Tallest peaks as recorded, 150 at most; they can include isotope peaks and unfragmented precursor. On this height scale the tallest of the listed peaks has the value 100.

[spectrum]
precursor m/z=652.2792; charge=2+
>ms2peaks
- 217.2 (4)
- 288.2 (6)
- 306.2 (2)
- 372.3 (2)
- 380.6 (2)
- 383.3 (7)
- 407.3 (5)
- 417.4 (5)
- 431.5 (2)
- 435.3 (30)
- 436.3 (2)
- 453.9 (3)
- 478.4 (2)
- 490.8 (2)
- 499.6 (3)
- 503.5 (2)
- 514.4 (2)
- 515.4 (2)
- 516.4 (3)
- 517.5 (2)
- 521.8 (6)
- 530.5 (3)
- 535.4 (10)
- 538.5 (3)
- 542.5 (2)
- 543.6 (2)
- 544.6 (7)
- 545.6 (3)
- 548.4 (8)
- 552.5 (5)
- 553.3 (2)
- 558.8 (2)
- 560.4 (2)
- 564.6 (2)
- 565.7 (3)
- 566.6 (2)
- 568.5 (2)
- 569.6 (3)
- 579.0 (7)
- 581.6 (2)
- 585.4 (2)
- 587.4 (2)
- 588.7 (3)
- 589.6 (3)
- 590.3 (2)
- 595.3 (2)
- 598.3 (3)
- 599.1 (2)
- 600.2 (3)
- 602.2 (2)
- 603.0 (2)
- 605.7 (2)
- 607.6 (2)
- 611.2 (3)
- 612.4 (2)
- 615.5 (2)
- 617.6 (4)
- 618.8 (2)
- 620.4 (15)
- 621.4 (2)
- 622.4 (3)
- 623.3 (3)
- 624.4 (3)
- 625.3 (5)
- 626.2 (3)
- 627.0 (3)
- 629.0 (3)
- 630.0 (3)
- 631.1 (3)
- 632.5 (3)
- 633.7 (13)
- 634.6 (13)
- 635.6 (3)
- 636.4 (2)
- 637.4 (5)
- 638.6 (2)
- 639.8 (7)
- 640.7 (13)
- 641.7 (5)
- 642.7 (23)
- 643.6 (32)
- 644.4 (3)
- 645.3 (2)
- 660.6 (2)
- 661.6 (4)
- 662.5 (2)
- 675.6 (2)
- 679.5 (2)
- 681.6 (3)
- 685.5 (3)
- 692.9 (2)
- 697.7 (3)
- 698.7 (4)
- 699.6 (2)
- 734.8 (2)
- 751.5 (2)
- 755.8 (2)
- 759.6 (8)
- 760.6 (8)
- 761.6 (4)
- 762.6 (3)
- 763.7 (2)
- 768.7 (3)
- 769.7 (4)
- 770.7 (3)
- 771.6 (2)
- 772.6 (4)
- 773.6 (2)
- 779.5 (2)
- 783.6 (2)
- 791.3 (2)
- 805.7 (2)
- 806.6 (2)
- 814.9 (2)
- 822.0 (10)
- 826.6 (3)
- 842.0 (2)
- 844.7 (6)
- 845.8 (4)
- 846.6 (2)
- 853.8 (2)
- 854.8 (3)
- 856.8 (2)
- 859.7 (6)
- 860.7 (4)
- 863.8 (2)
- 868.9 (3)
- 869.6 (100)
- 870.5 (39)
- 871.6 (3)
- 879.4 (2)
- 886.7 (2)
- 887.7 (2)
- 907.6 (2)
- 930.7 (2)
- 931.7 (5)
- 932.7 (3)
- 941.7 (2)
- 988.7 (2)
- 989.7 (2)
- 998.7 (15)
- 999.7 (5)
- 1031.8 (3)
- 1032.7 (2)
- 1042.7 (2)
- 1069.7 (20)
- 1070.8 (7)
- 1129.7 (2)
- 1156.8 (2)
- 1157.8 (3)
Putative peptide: FSAEPFM(ox)DTDK [0.99]
Chemical formula: C57H82N12O21S
Theoretical neutral mass: 1302.5438 Da
Mass error: +0.0 ppm
Backbone bonds with an ion: 6 of 10
Labelled peaks: 217.2 (b2-H2O); 288.2 (b3-H2O); 407.3 (a4); 417.4 (b4-H2O); 435.3 (b4); 436.3 (b4 M+1); 478.4 (y4); 514.4 (b5-H2O); 535.4 (y9^2+); 625.3 (y5); 643.6 (p-H2O^2+); 661.6 (b6-H2O); 826.6 (b7); 869.6 (y7); 870.5 (y7 M+1); 941.7 (b8); 998.7 (y8); 999.7 (y8 M+1); 1069.7 (y9); 1070.8 (y9 M+1)

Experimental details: The sample material stems from Selaginella moellendorffii. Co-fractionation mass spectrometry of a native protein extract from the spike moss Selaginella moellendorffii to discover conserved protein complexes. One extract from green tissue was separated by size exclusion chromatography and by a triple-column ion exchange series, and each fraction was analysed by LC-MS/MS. The sample: run type: fraction series; material: green tissue; extract: native protein extract, size exclusion chromatography; fraction: SEC fraction 23. Protease for the digest: trypsin. Instrument used: Orbitrap Fusion Lumos. Expect fragment mass errors of up to 0.5 m/z.